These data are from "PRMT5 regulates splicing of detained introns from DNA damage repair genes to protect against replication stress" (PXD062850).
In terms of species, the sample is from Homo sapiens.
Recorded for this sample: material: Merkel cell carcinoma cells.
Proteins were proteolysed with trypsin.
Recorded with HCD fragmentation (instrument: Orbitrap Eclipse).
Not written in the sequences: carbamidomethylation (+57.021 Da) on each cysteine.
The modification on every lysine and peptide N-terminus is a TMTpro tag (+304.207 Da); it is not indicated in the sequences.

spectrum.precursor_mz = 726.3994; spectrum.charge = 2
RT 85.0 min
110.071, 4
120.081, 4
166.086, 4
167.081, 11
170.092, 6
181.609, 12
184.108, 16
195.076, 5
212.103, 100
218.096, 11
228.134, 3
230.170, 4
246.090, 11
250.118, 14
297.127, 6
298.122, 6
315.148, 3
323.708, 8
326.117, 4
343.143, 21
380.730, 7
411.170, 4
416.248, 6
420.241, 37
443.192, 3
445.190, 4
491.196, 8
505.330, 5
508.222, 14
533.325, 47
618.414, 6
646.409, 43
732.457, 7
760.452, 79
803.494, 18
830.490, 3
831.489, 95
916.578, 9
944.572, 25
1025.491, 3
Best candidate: DLLNALPNMF, probability 99%
PTMs: only the fixed ones
Monoisotopic mass: 1450.7815 Da
Mass error: +1.9 ppm
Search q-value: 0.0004
Source protein: Protein transport protein Sec24B (SEC24B, O95487)
Species: Homo sapiens
Order not fixed by the main ion series: none
Marked peaks:
m/z 212.10: PN internal
m/z 831.49: b5+
m/z 760.45: b4+
m/z 533.33: b2+
m/z 646.41: b3+
m/z 420.24: b1+
m/z 944.57: b6+
m/z 343.14: PNM internal
m/z 803.49: a5+
m/z 184.11: PN-CO internal
m/z 508.22: y4+
m/z 246.09: NM internal
m/z 218.10: NM-CO internal
m/z 916.58: a6+
m/z 491.20: y4-NH3+
m/z 732.46: a4+
m/z 618.41: a3+
m/z 297.13: y2+
m/z 505.33: a2+
m/z 120.08: imm(F)
m/z 166.09: y1+
m/z 411.17: y3+
m/z 228.13: LN internal